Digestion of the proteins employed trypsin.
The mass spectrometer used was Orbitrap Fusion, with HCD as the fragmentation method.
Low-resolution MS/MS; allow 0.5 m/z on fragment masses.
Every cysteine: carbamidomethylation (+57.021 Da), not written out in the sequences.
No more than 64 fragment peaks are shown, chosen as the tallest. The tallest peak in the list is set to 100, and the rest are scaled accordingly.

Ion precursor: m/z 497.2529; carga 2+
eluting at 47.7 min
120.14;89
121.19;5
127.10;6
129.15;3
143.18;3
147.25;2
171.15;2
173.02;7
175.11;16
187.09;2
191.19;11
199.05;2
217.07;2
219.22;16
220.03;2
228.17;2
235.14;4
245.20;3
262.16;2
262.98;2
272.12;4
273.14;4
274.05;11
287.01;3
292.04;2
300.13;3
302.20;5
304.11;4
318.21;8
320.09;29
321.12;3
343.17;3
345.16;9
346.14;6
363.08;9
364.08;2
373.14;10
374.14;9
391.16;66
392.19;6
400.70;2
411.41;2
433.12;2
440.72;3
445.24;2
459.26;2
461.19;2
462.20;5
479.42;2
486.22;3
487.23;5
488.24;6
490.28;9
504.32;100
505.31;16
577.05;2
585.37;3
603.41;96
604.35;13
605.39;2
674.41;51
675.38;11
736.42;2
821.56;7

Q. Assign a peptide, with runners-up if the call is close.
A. GDFAVLSER
Confidence in the match: almost certain, 99%
Could also be: nothing close

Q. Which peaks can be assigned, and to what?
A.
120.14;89 [Imm-F]
121.19;5 [?]
127.10;6 [?]
129.15;3 [?]
143.18;3 [?]
147.25;2 [?]
171.15;2 [?]
173.02;7 [b2]
175.11;16 [y1]
187.09;2 [?]
191.19;11 [?]
199.05;2 [?]
217.07;2 [?]
219.22;16 [?]
220.03;2 [?]
228.17;2 [?]
235.14;4 [?]
245.20;3 [?]
262.16;2 [?]
262.98;2 [?]
272.12;4 [?]
273.14;4 [?]
274.05;11 [?]
287.01;3 [?]
292.04;2 [?]
300.13;3 [?]
302.20;5 [?]
304.11;4 [y2]
318.21;8 [?]
320.09;29 [b3]
321.12;3 [?]
343.17;3 [?]
345.16;9 [?]
346.14;6 [?]
363.08;9 [?]
364.08;2 [?]
373.14;10 [b4-H2O]
374.14;9 [?]
391.16;66 [b4 or y3]
392.19;6 [?]
400.70;2 [?]
411.41;2 [?]
433.12;2 [?]
440.72;3 [?]
445.24;2 [?]
459.26;2 [?]
461.19;2 [?]
462.20;5 [?]
479.42;2 [?]
486.22;3 [y4-H2O]
487.23;5 [y4-NH3]
488.24;6 [precursor-H2O++]
490.28;9 [b5]
504.32;100 [y4]
505.31;16 [y4 isotope]
577.05;2 [?]
585.37;3 [?]
603.41;96 [y5]
604.35;13 [y5 isotope]
605.39;2 [?]
674.41;51 [y6]
675.38;11 [y6 isotope]
736.42;2 [?]
821.56;7 [y7]

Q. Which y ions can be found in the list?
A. y1, y2, y4, y5, y6 and y7.

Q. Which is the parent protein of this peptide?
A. Transaldolase (tal, A0AAX3WE21), residues 902 to 910.

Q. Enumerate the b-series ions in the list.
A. b2, b3 and b5.

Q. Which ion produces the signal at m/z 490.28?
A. For m/z 490.28, the assignment is b5: the first 5 residues (GDFAV), charge 1+.